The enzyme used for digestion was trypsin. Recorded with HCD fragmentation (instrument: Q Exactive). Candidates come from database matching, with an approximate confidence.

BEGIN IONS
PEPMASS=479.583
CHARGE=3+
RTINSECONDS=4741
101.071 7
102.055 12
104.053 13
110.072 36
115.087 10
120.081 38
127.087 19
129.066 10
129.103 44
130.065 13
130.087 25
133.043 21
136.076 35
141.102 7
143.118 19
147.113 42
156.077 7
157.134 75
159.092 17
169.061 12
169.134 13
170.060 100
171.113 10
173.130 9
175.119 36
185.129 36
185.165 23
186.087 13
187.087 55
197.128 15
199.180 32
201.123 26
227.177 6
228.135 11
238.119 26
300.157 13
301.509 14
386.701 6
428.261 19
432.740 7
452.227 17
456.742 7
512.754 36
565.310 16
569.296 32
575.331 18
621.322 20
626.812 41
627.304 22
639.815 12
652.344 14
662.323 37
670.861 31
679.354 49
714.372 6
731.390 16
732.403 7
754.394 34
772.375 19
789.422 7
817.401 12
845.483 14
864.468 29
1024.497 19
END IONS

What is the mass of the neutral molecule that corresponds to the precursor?
The neutral mass is 1435.727 Da, from (m/z − 1.00728) × 3.

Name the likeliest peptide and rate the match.
LADLC(+57.02)K(+57.02)NLNYR
Est. probability: 90%

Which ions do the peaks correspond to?
a2 at 157.134; y5 at 679.354; y9^2 at 626.812; y10^2 at 662.323; y1 at 175.119; b2 at 185.129; y7^2 at 512.754; immonium Y at 136.076; y8^2 at 569.296; y6 at 864.468; immonium C(cam) at 133.043; y7 at 1024.497; y3 at 452.227; y4 at 565.310; b3 at 300.157; y6^2 at 432.740